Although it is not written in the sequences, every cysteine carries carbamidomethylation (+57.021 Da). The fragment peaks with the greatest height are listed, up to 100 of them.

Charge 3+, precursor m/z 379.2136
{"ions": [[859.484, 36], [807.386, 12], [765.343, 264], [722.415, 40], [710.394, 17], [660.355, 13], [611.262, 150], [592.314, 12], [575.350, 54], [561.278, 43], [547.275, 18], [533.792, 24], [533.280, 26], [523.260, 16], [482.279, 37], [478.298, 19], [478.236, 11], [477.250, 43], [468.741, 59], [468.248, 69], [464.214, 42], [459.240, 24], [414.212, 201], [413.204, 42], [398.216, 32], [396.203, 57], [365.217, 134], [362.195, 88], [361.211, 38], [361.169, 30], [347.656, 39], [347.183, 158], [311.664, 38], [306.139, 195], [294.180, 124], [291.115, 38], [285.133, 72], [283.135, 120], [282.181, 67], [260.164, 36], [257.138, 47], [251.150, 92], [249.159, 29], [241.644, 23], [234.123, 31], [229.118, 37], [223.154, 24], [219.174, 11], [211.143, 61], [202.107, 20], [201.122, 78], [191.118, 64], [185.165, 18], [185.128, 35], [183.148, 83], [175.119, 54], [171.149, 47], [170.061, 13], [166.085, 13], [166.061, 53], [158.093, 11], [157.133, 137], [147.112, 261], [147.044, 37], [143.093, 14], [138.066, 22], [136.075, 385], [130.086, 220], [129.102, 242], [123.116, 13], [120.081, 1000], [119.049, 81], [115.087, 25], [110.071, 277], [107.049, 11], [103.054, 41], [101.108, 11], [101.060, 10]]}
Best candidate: YIHFPIAFK, probability 99%
Chemical formula: C59H82N12O11
Error: -3.2 ppm
Bonds covered: 7 of 8
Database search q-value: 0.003
Neutral mass: 1134.619 Da
Peptide ends: one end was not made by the enzyme
Residues whose order the peaks leave open: Y1-I2
Assignments: 101.108 [Imm-K], 110.071 [Imm-H], 120.081 [Imm-F], 129.102 [y1-18], 130.086 [y1-17], 136.075 [Imm-Y], 147.112 [y1], 157.133 [internal IA-28], 183.148 [internal PI-28], 185.128 [internal IA], 211.143 [internal PI], 223.154 [internal IH-28], 249.159 [a2], 251.150 [internal IH], 257.138 [internal HF-28], 282.181 [internal PIA], 285.133 [internal HF], 294.180 [y2], 365.217 [y3], 396.203 [b3-18], 398.216 [internal IHF], 414.212 [b3], 478.298 [y4], 561.278 [b4], 575.350 [y5], 722.415 [y6], 859.484 [y7]

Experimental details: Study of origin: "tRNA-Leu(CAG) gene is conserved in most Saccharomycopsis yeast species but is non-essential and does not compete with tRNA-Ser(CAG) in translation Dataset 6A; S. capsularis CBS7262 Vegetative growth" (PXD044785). The biological source of the sample is Saccharomycopsis capsularis. Conditions of this sample: strain: CBS7262; material: cells; time: vegetative growth, 3 days; medium: YPD agar. The proteins had been digested by trypsin. Acquisition instrument: Q Exactive. Multiply charged fragments may be listed at their singly charged m/z, since the data were charge-deconvoluted.